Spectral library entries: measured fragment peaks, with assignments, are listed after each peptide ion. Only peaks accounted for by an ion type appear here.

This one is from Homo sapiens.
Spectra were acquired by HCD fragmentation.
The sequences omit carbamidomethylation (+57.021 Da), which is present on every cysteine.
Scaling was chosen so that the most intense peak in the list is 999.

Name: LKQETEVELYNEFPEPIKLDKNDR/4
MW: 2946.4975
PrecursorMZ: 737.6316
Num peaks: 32
120.081 241 F immonium
136.076 863 Y immonium
175.119 288 y1
199.108 156 internal PE-28
227.102 265 internal PE
229.118 115 internal EV
244.093 316 internal NE
278.113 156 internal YN
391.161 129 internal NEF
407.156 160 internal YNE
479.247 190 b8^2
532.283 249 y4
549.817 814 y9^2
647.308 131 y5
662.864 999 y11^2
711.365 115 b6-18
729.375 189 b6
760.395 204 y6
791.915 116 y13-18^2
792.412 122 y13-17^2
800.918 248 y13^2
828.446 219 b7
849.429 180 y14-17^2
857.941 571 y14^2
888.488 233 y7
930.956 154 y15-17^2
939.475 312 y15^2
957.483 543 b8
1060.535 106 y17^2
1070.572 420 b9
1098.627 533 y9
1324.720 551 y11
Certainty: firm, 98%